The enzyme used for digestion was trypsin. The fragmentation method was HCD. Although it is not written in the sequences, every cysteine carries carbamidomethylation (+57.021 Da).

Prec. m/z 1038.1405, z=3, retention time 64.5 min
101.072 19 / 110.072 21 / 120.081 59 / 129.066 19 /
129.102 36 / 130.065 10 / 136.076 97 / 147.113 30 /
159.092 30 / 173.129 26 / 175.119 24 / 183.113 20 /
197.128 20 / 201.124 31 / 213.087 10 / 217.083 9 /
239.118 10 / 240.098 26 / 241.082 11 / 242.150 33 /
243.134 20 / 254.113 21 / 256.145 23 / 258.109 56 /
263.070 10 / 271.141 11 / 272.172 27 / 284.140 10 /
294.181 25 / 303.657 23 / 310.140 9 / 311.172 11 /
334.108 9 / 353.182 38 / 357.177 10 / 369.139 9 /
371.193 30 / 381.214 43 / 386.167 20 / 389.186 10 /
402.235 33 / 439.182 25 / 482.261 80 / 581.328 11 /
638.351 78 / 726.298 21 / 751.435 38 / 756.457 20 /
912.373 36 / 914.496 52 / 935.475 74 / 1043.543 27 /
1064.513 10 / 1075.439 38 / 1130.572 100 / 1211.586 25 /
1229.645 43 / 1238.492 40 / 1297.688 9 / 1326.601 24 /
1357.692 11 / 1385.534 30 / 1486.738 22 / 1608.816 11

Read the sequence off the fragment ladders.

With m/z 1038.1405 and charge 3+, the precursor has a neutral mass of 3111.400 Da.

We read the y series from the C-terminus, starting from water plus a proton (19.018):
y1 147.113: +128.095 = K
y2 294.181: +147.068 = F
y3 381.214: +87.033 = S
y4 482.261: +101.047 = T
y5 581.328: +99.067 = V
y6 638.351: +57.023 = G
y7 751.435: +113.084 = L/I
y8 914.496: +163.061 = Y
y9 1043.543: +129.047 = E
y10 1130.572: +87.029 = S
y11 1229.645: +99.073 = V
y12 1357.692: +128.047 = Q
y13 1486.738: +129.046 = E
MH+ exceeds the last y ion by 1625.67, corresponding to a gap of unknown composition

b-ion ladder, read starting at the N-terminus, from a single proton (1.007):
b2 284.140: +283.133 = a gap consistent with P + W
b ion 912.373: +628.233 = a gap of unknown composition
b ion 1075.439: +163.066 = Y
b ion 1238.492: +163.053 = Y
b ion 1385.534: +147.042 = M(+15.99)

Given the precursor mass, the b ion at 1385.534 and the y ion at 1486.738 break bonds that are 241.14 apart: a gap consistent with L/I + Q

Putting the steps together: [283.133][628.233]YYM(ox)[241.14]EQVSEYLGVTSFK. This is not a full sequence. Leu and Ile weigh the same, so both are written L.

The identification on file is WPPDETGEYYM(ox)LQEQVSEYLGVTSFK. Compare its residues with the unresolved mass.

283.133: WP, 283.132 by calculation
628.233: PDETGE, 628.234 by calculation
241.14: LQ, 241.143 by calculation
The whole peptide comes to 3111.406 Da, against 3111.400 measured.

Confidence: almost certain
Assigned peaks: 101.072 (Imm-Q); 120.081 (Imm-F); 129.102 (y(1)-H2O); 136.076 (Imm-Y); 147.113 (y(1)); 159.092 (Imm-W); 173.129 (internal VT-CO); 183.113 (internal VT-H2O); 201.124 (internal VT); 213.087 (internal PD); 217.083 (internal SE); 240.098 (internal QE-H2O); 242.150 (internal LQ); 256.145 (a(2)); 258.109 (internal QE); 284.140 (b(2)); 294.181 (y(2)); 310.140 (internal PPD); 353.182 (internal LQE-H2O); 357.177 (internal EQV); 371.193 (internal LQE); 381.214 (y(3)); 386.167 (internal QEQ); 389.186 (internal M(ox)LQ); 439.182 (internal PPDE); 482.261 (y(4)); 581.328 (y(5)); 638.351 (y(6)); 751.435 (y(7)); 912.373 (b(8)); 914.496 (y(8)); 1043.543 (y(9)); 1075.439 (b(9)); 1130.572 (y(10)); 1229.645 (y(11)); 1238.492 (b(10)); 1357.692 (y(12)); 1385.534 (b(11)); 1486.738 (y(13))